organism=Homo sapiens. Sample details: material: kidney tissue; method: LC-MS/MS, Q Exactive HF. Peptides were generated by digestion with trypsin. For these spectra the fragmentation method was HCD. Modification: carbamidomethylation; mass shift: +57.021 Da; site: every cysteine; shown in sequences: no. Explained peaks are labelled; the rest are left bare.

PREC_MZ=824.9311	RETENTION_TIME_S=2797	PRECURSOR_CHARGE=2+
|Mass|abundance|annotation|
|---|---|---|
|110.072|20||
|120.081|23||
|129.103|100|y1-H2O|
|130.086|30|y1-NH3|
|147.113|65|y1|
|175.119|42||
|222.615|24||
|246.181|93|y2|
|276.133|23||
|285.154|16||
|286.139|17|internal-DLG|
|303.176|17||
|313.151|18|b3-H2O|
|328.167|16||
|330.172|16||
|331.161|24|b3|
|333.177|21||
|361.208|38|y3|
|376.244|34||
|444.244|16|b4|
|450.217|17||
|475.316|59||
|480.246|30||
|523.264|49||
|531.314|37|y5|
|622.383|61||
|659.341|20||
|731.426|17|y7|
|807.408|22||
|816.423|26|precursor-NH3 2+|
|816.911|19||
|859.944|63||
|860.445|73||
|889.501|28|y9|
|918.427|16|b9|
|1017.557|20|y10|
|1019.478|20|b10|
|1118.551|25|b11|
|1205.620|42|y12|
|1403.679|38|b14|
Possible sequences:
  KSDLGMQSATVGIDVK: 99%
PTMs: none
Chemical formula: C69H121N19O25S
Monoisotopic mass: 1647.8502 Da
Mass error: -1.5 ppm
Matched intensity: 50%
Cleavages seen: 10 of 15
From protein: Leucine-rich repeat serine/threonine-protein kinase 2 (LRRK2, Q5S007)
Protein positions: 1359-1374
Protein's organism: Homo sapiens
Measured neutral mass: 1647.848 Da
Order not fixed by the main ion series: K1-D3, G5-M6, S8-A9, G12-I13